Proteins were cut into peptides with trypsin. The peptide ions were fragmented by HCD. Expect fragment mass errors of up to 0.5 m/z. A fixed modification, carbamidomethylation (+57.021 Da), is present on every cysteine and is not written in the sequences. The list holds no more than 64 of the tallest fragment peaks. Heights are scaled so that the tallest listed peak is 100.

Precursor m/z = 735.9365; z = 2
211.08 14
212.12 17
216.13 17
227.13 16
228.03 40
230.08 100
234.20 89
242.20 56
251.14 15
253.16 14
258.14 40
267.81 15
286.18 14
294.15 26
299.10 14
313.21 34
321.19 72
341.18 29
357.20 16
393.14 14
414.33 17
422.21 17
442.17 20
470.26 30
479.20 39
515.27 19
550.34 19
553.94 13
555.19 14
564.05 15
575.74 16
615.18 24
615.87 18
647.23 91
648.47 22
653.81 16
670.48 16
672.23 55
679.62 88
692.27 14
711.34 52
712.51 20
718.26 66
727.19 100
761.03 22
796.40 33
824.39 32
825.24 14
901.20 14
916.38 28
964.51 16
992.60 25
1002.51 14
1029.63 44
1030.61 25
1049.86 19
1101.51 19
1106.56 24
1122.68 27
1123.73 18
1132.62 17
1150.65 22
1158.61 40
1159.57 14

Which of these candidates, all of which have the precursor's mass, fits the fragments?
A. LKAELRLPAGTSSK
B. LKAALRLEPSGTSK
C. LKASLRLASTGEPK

(A)
Series b and y, matched ions: 22 for A, 9 for B and 5 for C.

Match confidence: almost certain
Assigned peaks: p-H2O++ at 727.19, y7 at 647.23, y2 at 234.20, y13++ at 679.62, y3 at 321.19, b2 at 242.20, b6 at 711.34, y10 at 1029.63, y11 at 1158.61, y5 at 479.20, b3 at 313.21, b7 at 824.39, y9 at 916.38, a11 at 1122.68, y10 13C at 1030.61, b9 at 992.60, b11 at 1150.65, b6 13C at 712.51, b4 at 442.17, y6 at 550.34, y10++ at 515.27, y4 at 422.21, y2-H2O at 216.13, b11-H2O at 1132.62, a4 at 414.33, y11 13C at 1159.57, b7 13C at 825.24, b5 at 555.19